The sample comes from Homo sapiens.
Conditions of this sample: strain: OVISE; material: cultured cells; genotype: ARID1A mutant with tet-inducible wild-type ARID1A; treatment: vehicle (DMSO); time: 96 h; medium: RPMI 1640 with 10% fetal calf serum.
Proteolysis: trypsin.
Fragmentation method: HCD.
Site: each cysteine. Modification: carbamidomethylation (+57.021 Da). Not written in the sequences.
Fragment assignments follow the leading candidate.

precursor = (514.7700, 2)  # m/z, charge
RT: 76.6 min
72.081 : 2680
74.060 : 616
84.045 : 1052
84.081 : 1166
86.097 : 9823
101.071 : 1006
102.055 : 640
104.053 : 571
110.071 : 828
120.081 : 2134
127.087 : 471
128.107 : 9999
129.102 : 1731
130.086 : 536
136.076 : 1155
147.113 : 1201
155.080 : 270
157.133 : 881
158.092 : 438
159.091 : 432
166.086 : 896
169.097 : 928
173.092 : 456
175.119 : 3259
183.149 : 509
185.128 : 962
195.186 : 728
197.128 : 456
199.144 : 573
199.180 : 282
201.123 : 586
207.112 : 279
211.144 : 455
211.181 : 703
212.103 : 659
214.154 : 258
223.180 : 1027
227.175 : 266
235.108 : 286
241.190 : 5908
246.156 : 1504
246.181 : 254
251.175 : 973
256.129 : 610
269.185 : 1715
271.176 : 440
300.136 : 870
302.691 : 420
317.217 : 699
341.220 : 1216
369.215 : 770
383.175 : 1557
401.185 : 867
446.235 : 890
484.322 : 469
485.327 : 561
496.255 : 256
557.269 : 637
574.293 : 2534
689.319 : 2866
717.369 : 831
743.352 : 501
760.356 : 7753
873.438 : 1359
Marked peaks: y1 +R = 175.12 | y2 +A = 246.16 | y4 +AE = 446.24 | y5 +Q = 574.29 | y6 +D = 689.32 | y7 +A = 760.36 | y8 +L = 873.44 | b2 +[Acetyl]-LL = 269.19 | y1-NH3 = 158.09 | y5-NH3 = 557.27 | b2-H2O = 251.18 | a1 = 128.11 | a2 = 241.19 | int(LA-CO) = 157.13 | int(LA) = 185.13 | imm E-H2O = 84.05 | imm L/I = 86.10 | imm Q = 101.07 | imm E = 102.06
Proposed sequence: [Acetyl]-LLADQAEAR
Confidence: high, 99%
Could also be: none
Precursor error: -4.3 ppm; Share of listed intensity explained: 62%; Backbone bonds with an ion: 7 of 8; Protein: Large ribosomal subunit protein eL19 (RPL19, P84098); Protein's organism: Homo sapiens; Neutral mass: 1027.525 Da; Order taken from the database: A6-E7